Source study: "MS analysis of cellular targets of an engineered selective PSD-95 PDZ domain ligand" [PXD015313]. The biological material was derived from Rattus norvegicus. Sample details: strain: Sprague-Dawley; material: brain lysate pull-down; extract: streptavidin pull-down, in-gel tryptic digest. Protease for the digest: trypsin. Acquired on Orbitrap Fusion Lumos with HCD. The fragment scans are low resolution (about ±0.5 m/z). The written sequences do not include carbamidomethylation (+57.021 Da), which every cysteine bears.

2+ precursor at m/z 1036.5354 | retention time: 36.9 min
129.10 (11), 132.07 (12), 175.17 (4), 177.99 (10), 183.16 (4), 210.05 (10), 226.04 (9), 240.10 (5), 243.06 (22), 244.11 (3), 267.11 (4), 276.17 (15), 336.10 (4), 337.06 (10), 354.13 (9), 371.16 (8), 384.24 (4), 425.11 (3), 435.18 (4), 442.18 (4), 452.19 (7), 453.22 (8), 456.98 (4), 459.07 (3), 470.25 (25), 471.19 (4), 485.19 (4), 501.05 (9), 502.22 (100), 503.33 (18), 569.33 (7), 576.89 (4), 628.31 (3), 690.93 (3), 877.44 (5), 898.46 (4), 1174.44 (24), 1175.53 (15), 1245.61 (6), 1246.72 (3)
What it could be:
1. NQKVVEEAPSIFLDPETR [secure]
Formula: C91H146N24O31
Theoretical neutral mass: 2071.0586 Da
Precursor error: -1.1 ppm
Share of listed intensity explained: 73%
Backbone bonds with an ion: 10 of 17
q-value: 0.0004
From protein: Propionyl-CoA carboxylase alpha chain, mitochondrial (Pcca, P14882)
Protein's organism: Rattus norvegicus
Assignments: {"175.17": "y1", "226.04": "b2-NH3", "243.06": "b2", "276.17": "y2", "354.13": "b3-NH3", "371.16": "b3", "442.18": "a4", "452.19": "b4-H2O", "453.22": "b4-NH3", "470.25": "b4", "471.19": "b4 isotope", "485.19": "y4-NH3", "502.22": "y4", "503.33": "y4 isotope", "569.33": "b5", "877.44": "y7", "898.46": "b8", "1174.44": "y10", "1175.53": "y10 isotope", "1245.61": "y11", "1246.72": "y11 isotope"}